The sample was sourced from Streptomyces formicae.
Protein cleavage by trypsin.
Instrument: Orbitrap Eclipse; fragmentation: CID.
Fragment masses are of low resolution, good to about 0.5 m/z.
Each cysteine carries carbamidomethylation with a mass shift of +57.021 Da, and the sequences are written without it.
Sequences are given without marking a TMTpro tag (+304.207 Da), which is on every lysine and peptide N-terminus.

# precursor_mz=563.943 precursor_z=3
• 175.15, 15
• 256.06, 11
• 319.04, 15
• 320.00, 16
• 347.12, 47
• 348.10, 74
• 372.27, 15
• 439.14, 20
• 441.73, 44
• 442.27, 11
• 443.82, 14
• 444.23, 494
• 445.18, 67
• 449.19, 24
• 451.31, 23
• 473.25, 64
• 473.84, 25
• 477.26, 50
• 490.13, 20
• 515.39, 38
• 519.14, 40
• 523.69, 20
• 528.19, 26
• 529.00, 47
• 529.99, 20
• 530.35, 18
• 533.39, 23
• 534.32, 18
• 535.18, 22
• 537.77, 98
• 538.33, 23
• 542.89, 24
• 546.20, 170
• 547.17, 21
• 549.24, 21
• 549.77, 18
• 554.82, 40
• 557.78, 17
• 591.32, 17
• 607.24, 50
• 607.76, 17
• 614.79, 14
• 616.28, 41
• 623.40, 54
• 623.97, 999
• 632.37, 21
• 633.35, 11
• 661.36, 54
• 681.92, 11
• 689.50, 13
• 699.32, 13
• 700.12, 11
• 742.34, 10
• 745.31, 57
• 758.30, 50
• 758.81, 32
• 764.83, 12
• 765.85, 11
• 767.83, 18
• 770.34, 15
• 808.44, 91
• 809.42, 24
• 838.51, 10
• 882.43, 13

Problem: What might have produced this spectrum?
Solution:
1. GDALFHEGDPGDR, probability 0.99

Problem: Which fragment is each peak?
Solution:
y3 +GDR: 347.12
y4 +P: 444.23
y6 +GD: 616.28
y7 +E: 745.31
y8++ +H: 441.73
y9++ +F: 515.39
y11++ +AL: 607.24
b2 +GD: 477.26
b4 +AL: 661.36
b5 +F: 808.44
b6++ +H: 473.25
b7++ +E: 537.77
b9++ +GD: 623.97
b12++ +PGD: 758.30
a2: 449.19
y4 iso1: 445.18
b5 iso1: 809.42

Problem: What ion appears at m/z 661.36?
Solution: What appears at m/z 661.36 is b4, namely the first 4 residues (GDAL), charge 1+.